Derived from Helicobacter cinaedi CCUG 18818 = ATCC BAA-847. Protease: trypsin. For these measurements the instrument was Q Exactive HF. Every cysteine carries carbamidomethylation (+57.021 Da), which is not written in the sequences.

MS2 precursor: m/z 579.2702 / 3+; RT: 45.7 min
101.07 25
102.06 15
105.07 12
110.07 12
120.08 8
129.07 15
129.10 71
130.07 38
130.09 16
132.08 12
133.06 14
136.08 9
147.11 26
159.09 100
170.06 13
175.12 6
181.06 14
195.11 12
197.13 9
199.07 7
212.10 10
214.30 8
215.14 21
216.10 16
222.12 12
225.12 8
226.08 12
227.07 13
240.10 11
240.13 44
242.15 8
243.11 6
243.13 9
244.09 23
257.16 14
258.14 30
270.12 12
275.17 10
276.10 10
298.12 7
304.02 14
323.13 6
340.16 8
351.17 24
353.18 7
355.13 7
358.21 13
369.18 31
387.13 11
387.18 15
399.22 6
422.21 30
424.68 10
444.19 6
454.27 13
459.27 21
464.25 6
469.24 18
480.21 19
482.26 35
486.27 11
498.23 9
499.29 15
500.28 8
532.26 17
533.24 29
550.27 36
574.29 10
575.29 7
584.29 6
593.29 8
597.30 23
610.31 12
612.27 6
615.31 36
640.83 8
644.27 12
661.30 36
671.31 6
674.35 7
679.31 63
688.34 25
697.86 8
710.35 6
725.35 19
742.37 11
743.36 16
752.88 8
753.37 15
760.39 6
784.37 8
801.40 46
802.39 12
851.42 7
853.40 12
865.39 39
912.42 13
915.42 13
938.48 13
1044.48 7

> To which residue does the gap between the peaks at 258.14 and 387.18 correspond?
Observed 129.04, residue mass 129.04, matched to glutamate (E).

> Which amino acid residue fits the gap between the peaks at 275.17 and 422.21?
The two peaks differ by 147.04; this matches methionine (M) with oxidation, residue mass 147.04.

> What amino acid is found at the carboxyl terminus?
Residue: lysine (K).

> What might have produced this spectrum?
EKELQDQWEQM(+15.99)QK, probability 99%

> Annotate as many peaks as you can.
101.07 is imm. Q | 102.06 is a1 | 129.10 is y1-H2O | 130.09 is y1-NH3 | 147.11 is y1 | 159.09 is imm. W | 240.13 is b2-H2O | 257.16 is y2-H2O | 258.14 is b2 | 275.17 is y2 | 340.16 is y5++ | 358.21 is y3-CH4SO | 369.18 is b3-H2O | 387.18 is b3 | 422.21 is y3 | 424.68 is y6-NH3++ | 444.19 is internal QWE | 482.26 is b4-H2O | 486.27 is y4-CH4SO | 499.29 is internal KELQ | 532.26 is y4-H2O | 533.24 is y4-NH3 | 550.27 is y4 | 610.31 is b5-H2O | 615.31 is y5-CH4SO | 661.30 is y5-H2O | 679.31 is y5 | 725.35 is b6-H2O | 743.36 is b6 | 853.40 is b7-H2O | 865.39 is y6 | 1044.48 is y8-CH4SO

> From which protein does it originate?
Chaperone protein ClpB (clpA, A0AAI8MLV8), residues 512 to 524.

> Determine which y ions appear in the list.
y1, y2, y3, y4, y5 and y6.

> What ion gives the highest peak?
Peak m/z 159.09 -> imm. W: the immonium ion of tryptophan.